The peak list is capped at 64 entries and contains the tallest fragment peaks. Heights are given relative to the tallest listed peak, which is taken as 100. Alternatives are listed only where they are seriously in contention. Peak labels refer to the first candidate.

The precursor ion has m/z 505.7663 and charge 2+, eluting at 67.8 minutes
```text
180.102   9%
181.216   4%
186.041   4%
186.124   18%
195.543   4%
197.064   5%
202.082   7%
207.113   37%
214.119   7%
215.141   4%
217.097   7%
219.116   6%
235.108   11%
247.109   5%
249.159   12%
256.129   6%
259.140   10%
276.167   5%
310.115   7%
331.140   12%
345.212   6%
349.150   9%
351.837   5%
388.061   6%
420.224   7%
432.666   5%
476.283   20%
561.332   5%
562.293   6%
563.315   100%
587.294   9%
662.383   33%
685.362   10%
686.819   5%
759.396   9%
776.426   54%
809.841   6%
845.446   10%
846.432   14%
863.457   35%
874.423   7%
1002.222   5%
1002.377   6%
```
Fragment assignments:
mz,ion
276.167,y2+
476.283,y4+
563.315,y5+
662.383,y6+
776.426,y7+
863.457,y8+
235.108,b2+
349.150,b3+
259.140,y2-NH3+
759.396,y7-NH3+
845.446,y8-H2O+
846.432,y8-NH3+
217.097,b2-H2O+
331.140,b3-H2O+
207.113,a2+
186.124,int. NV-CO
202.082,int. SN
214.119,int. NV
215.141,int. LT
Candidates, best first:
- FSNVSSLTR: firm, 99%
Mods: none
Precursor mass error: -1.2 ppm
Intensity explained: 73%
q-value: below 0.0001
Protein: Heme chaperone HemW (CT2010, Q8KAY8)
Protein's organism: Chlorobaculum tepidum
Residues the ladder does not order: S6-L7, T8-R9

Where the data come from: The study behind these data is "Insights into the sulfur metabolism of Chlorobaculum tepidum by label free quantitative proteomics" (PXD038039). Derived from Chlorobaculum tepidum TLS. Lysis in S-TRAP buffer, TCEP/IAA, S-TRAP digestion, C18 desalting; nanoLC (C18, 45 min gradient for globules, 180 min for cells) on Orbitrap Fusion Lumos, DDA, HCD. The sample: material: whole cell lysate; time: 40 hours post incubation. For digestion, trypsin was used. Note that fragmentation was by HCD.